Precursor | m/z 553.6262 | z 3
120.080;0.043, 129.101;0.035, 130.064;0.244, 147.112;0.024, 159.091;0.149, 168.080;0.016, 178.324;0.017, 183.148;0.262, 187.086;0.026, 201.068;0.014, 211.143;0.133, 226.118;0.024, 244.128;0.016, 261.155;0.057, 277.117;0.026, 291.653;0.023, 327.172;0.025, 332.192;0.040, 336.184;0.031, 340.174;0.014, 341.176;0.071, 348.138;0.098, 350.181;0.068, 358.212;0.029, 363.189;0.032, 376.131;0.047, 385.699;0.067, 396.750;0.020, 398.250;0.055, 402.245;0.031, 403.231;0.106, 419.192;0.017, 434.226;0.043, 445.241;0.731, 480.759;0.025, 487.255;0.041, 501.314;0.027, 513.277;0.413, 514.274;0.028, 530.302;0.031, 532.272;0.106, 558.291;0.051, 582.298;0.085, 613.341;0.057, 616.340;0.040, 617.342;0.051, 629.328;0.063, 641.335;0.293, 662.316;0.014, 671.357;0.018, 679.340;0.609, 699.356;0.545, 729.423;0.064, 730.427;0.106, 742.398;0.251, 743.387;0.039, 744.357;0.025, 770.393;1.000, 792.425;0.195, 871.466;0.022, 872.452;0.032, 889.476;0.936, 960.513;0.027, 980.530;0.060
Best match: RGALDWAPIFEAANK
Estimated confidence: 99%
Chemical formula: C76H115N21O21
Monoisotopic mass: 1657.8576 Da
Explained intensity: 81%
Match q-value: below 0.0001
Neutral mass: 1657.857 Da
Labelled peaks:
120.080;0.043 "immonium F", 129.101;0.035 "y1-H2O+", 130.064;0.244 "n/a", 147.112;0.024 "y1+", 159.091;0.149 "immonium W", 168.080;0.016 "n/a", 178.324;0.017 "n/a", 183.148;0.262 "PI-CO internal", 187.086;0.026 "n/a", 201.068;0.014 "n/a", 211.143;0.133 "PI internal", 226.118;0.024 "n/a", 244.128;0.016 "y2-NH3+", 261.155;0.057 "y2+", 277.117;0.026 "FE internal", 291.653;0.023 "n/a", 327.172;0.025 "n/a", 332.192;0.040 "y3+", 336.184;0.031 "n/a", 340.174;0.014 "y6++", 341.176;0.071 "b6-H2O++", 348.138;0.098 "n/a", 350.181;0.068 "b6++", 358.212;0.029 "PIF internal", 363.189;0.032 "n/a", 376.131;0.047 "n/a", 385.699;0.067 "b7++", 396.750;0.020 "n/a", 398.250;0.055 "b4+", 402.245;0.031 "n/a", 403.231;0.106 "y4+", 419.192;0.017 "FEAA internal", 434.226;0.043 "b8++", 445.241;0.731 "y8++", 480.759;0.025 "y9++", 487.255;0.041 "PIFE internal", 501.314;0.027 "n/a", 513.277;0.413 "b5+", 514.274;0.028 "n/a", 530.302;0.031 "n/a", 532.272;0.106 "y5+", 558.291;0.051 "PIFEA internal", 582.298;0.085 "n/a", 613.341;0.057 "n/a", 616.340;0.040 "n/a", 617.342;0.051 "n/a", 629.328;0.063 "PIFEAA internal", 641.335;0.293 "n/a", 662.316;0.014 "y6-NH3+", 671.357;0.018 "a6+", 679.340;0.609 "y6+", 699.356;0.545 "b6+", 729.423;0.064 "n/a", 730.427;0.106 "n/a", 742.398;0.251 "a7+", 743.387;0.039 "n/a", 744.357;0.025 "n/a", 770.393;1.000 "b7+", 792.425;0.195 "y7+", 871.466;0.022 "y8-H2O+", 872.452;0.032 "y8-NH3+", 889.476;0.936 "y8+", 960.513;0.027 "y9+", 980.530;0.060 "b9+"

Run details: Species in the dataset: Yarrowia lipolytica and Rhodotorula toruloides. The sample: strain: IFO0880; material: cells; method: label-free data-dependent acquisition, Orbitrap Fusion Lumos. Enzymatic digestion was performed using trypsin. Fragmentation type: HCD.